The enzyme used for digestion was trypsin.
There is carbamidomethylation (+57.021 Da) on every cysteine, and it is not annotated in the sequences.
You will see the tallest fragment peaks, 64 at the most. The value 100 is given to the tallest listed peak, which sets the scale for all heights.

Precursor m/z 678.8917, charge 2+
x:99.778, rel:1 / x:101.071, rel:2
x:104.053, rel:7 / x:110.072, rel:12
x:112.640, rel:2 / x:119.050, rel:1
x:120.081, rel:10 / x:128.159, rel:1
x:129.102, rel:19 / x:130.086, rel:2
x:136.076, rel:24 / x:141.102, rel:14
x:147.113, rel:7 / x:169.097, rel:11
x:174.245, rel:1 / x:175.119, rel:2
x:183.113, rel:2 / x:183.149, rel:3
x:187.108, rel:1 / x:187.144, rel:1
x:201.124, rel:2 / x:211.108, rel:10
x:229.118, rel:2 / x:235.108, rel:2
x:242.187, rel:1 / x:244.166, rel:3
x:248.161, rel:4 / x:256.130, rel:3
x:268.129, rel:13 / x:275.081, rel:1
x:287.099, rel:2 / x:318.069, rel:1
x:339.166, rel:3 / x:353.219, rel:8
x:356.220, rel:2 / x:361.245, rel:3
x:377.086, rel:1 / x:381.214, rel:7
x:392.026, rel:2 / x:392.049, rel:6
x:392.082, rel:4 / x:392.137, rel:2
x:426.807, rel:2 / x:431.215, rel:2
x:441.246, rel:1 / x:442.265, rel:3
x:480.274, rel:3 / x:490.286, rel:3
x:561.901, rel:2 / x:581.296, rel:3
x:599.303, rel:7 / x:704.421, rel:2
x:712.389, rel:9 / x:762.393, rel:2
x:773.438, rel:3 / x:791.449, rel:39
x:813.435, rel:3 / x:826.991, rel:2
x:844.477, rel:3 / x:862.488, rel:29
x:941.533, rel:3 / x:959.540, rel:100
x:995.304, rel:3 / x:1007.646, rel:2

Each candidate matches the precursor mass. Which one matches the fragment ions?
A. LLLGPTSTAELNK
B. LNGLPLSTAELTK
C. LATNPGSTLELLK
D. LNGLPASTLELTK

D

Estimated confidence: confident
Peak assignments: y1-H2O at 129.102, y1-NH3 at 130.086, internal PA-CO at 141.102, y1 at 147.113, internal PA at 169.097, b2-NH3 at 211.108, y2 at 248.161, internal PAS at 256.130, b3-NH3 at 268.129, internal LEL at 356.220, y3 at 361.245, b4-NH3 at 381.214, internal STLE at 431.215, y9(2+) at 480.274, y4 at 490.286, internal PASTLE at 599.303, y6 at 704.421, y7-H2O at 773.438, y7 at 791.449, y8-H2O at 844.477, y8 at 862.488, y9-H2O at 941.533, y9 at 959.540